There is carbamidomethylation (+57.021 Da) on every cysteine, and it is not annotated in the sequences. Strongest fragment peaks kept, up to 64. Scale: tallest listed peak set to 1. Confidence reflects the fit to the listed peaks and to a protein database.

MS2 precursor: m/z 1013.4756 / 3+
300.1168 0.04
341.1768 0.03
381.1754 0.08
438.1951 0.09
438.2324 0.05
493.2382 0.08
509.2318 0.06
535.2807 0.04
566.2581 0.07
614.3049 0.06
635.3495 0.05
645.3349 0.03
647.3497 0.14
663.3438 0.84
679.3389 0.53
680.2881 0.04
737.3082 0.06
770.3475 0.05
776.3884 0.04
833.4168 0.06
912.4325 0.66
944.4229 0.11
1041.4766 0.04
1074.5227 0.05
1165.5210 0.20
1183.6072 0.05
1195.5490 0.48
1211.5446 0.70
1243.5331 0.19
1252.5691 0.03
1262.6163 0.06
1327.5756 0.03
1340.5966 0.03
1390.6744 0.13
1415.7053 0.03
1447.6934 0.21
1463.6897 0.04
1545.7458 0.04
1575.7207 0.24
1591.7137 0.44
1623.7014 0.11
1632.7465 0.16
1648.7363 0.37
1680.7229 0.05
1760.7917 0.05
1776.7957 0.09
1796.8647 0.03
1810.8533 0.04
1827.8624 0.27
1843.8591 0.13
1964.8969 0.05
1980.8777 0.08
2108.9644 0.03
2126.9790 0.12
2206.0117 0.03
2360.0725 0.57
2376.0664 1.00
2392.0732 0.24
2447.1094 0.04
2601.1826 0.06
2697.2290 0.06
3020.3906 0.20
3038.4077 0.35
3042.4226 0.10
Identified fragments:
m/z 2376.0664: y25
m/z 663.3438: b8
m/z 1211.5446: y13
m/z 912.4325: y10
m/z 1591.7137: y17
m/z 1648.7363: y18
m/z 3038.4077: precursor
m/z 1827.8624: b20
m/z 1447.6934: b16
m/z 1390.6744: b15
m/z 2126.9790: b23
m/z 1776.7957: y19
m/z 493.2382: P[Oxidation]GPPGA internal
m/z 1980.8777: y21
m/z 381.1754: PPGE internal
m/z 614.3049: y6
m/z 1262.6163: b14
m/z 2601.1826: y28
m/z 833.4168: b10
m/z 635.3495: a8
m/z 438.2324: b5
m/z 535.2807: b6
m/z 300.1168: GEP[Oxidation] internal
m/z 1041.4766: y11
m/z 776.3884: b9
m/z 2447.1094: y26
m/z 1810.8533: b20-NH3
m/z 645.3349: b8-H2O
m/z 2206.0117: y23
m/z 1252.5691: y27++
m/z 1340.5966: y14
m/z 2108.9644: y22
m/z 341.1768: b4
Hits:
1. GLP[Oxidation]GPPGAP[Oxidation]GPQGFQGPPGEP[Oxidation]GEPGGSGPMGPR, uncertain
2. GLP[Oxidation]GPPGAP[Oxidation]GPQGFQGPP[Oxidation]GEPGEPGGSGPMGPR, outside chance
Observed mass: 3037.405 Da

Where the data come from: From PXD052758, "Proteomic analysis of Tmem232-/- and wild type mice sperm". Source species: Mus musculus. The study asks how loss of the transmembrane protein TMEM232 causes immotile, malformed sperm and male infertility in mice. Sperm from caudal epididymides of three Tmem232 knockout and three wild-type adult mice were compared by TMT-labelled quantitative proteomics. Experimental condition: material: sperm from caudal epididymis; time: 8 weeks old; multiplexed genotypes: Tmem232 knockout and wild type. Protein cleavage by trypsin. Note that the instrument was timsTOF Pro. These are deconvoluted peaks, so an ion of higher charge, the precursor included, can appear at its 1+ m/z.